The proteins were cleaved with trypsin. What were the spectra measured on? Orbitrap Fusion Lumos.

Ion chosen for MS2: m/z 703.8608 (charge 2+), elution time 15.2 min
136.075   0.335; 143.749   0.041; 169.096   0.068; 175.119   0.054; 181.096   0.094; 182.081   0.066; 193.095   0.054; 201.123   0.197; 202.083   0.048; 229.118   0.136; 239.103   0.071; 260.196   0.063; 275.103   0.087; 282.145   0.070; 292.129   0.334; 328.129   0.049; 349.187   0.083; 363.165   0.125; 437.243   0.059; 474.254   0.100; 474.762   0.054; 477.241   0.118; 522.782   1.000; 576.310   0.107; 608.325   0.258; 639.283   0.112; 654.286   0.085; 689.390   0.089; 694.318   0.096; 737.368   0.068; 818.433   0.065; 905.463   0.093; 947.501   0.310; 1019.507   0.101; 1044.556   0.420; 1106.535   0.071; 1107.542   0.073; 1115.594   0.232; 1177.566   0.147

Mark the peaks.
{"y_1": 175.119, "y_5": 608.325, "y_6": 737.368, "y_8": 947.501, "y_8²⁺": 474.254, "y_9": 1044.556, "y_9²⁺": 522.782, "y_10": 1115.594, "b_2": 292.129, "b_3": 363.165, "b_2-NH3": 275.103, "internal-AP": 169.096, "Imm-Y": 136.075}

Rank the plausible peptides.
YQAPPIEPAHQR [0.99]
Looks chimeric with: EVASNSELVQSSR, 2+, precursor 703.35. Ions: b_2 229.118, y_4 477.241, y_5 576.310, y_6 689.390, y_7 818.433, y_8 905.463, y_9 1019.507, y_10 1106.535